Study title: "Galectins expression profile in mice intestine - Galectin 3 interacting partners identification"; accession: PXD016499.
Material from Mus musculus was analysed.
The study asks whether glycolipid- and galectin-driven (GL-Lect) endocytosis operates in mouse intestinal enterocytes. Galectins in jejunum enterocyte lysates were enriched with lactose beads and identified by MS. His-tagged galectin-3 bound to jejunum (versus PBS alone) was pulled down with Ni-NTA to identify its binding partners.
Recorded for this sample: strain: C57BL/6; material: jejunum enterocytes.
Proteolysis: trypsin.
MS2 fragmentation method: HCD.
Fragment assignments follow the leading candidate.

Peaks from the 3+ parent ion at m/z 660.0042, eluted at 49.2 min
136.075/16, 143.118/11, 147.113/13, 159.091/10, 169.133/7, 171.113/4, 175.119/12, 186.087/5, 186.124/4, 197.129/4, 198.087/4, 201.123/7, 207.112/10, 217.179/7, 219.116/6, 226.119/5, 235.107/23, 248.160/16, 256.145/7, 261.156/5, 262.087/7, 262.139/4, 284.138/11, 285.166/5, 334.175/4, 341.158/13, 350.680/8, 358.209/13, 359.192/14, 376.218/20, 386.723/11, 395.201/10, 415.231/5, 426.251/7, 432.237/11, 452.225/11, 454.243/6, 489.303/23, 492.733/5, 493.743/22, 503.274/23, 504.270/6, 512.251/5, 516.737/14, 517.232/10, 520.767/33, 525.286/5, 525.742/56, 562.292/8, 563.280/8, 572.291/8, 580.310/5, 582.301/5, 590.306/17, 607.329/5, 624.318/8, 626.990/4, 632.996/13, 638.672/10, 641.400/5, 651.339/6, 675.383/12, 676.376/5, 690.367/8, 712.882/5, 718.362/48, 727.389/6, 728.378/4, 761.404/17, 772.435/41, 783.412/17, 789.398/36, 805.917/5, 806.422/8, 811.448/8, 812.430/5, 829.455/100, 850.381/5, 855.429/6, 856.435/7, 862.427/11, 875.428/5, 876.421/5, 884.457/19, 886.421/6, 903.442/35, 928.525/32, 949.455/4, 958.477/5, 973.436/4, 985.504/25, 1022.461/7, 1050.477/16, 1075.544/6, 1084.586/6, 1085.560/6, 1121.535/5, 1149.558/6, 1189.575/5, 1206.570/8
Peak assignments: 147.113 = y1, 248.160 = y2, 376.218 = y3, 489.303 = y4, 675.383 = y5, 772.435 = y6, 386.723 = y6 2+, 829.455 = y7, 415.231 = y7 2+, 928.525 = y8, 285.166 = b2, 432.237 = b3, 503.274 = b4, 590.306 = b5, 718.362 = b6, 789.398 = b7, 395.201 = b7 2+, 903.442 = b8, 452.225 = b8 2+, 1050.477 = b9, 525.742 = b9 2+, 1206.570 = b11, 358.209 = y3-H2O, 359.192 = y3-NH3, 811.448 = y7-H2O, 812.430 = y7-NH3, 572.291 = b5-H2O, 350.680 = b6-H2O 2+, 886.421 = b8-NH3, 516.737 = b9-H2O 2+, 517.232 = b9-NH3 2+, 690.367 = a6, 761.404 = a7, 638.672 = prec-CH4SO 3+, 186.087 = internal AN, 256.145 = internal PW-CO, 262.087 = internal NM[+15.9949], 284.138 = internal PW, 341.158 = internal GPW, 454.243 = internal GPWI, 525.286 = internal PWIQ, 159.091 = imm W
Candidate sequences:
1) RQFASQANM[+15.9949]VGPWIQTK (0.99)
Formula: C87H136N26O25S
Precursor error: +0.9 ppm
Explained intensity: 61%
Bonds covered: 15 of 16
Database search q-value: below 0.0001
Organism: Mus musculus